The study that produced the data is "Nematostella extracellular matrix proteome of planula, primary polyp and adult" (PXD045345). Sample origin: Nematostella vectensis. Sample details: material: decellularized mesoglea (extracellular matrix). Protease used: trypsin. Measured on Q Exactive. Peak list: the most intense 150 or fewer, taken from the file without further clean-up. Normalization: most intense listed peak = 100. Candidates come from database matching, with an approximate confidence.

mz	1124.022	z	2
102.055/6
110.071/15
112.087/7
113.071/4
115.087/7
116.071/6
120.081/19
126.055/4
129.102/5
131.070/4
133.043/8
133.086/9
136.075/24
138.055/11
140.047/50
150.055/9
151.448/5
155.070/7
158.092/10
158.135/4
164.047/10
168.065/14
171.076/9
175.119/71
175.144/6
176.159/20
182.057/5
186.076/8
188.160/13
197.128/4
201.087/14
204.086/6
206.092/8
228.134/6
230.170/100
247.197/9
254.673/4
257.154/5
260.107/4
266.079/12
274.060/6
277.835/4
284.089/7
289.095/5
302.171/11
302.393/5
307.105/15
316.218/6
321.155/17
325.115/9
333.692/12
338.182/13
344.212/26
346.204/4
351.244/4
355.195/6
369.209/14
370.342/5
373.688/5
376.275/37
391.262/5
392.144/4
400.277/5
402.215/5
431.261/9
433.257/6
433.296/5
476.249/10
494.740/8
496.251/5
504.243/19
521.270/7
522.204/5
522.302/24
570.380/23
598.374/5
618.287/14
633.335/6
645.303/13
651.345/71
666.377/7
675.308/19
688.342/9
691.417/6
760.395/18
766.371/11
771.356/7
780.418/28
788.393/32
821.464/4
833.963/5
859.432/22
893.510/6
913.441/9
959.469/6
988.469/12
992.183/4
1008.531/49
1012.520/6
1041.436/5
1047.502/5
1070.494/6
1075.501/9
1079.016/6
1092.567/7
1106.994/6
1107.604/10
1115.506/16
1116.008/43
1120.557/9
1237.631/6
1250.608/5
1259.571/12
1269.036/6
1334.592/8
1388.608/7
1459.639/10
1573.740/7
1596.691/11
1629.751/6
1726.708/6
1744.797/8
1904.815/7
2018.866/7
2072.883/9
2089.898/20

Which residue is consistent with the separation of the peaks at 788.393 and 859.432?
The interval measures 71.039 and matches alanine (A), residue mass 71.037.

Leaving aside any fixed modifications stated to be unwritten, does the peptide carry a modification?
Yes, it bears a TMT 6/10/11-plex tag on the N-terminus, carbamidomethylation on C2 and carbamidomethylation on C9.

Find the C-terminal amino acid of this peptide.
Arginine [R].

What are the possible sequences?
(tmt)-NC(cam)NGLAESC(cam)VFDEALYR 0.99

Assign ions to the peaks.
y1 +R at 175.12; y2 +Y at 338.18; y4 +AL at 522.30; y5 +E at 651.35; y6 +D at 766.37; y7 +F at 913.44; y10 +SC(cam)V at 1259.57; y11 +E at 1388.61; y12 +A at 1459.64; y14 +GL at 1629.75; b1 +(tmt)-N at 344.21; b2 +C(cam) at 504.24; b3 +N at 618.29; b4 +G at 675.31; b5 +L at 788.39; b6 +A at 859.43; b7 +E at 988.47; b8 +S at 1075.50; b10 +C(cam)V at 1334.59; b12 +FD at 1596.69; y1-NH3 at 158.09; y2-NH3 at 321.16; y3-H2O at 433.26; y5-H2O at 633.34; b5-NH3 at 771.36; a1 at 316.22; a2 at 476.25; a5 at 760.40; a8 at 1047.50; precursor-NH3(2+) at 1115.51; int(FDE) at 392.14; int(C(cam)VFD) at 522.20; imm. E at 102.06; imm. R-NH3 at 112.09; imm. F at 120.08; imm. C(cam) at 133.04; imm. Y at 136.08; whole tag at 230.17

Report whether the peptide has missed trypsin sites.
Count: 0.

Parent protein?
Laminin subunit gamma-1 (NEMVEDRAFT_v1g119462, A7SIF3), residues 325 to 341.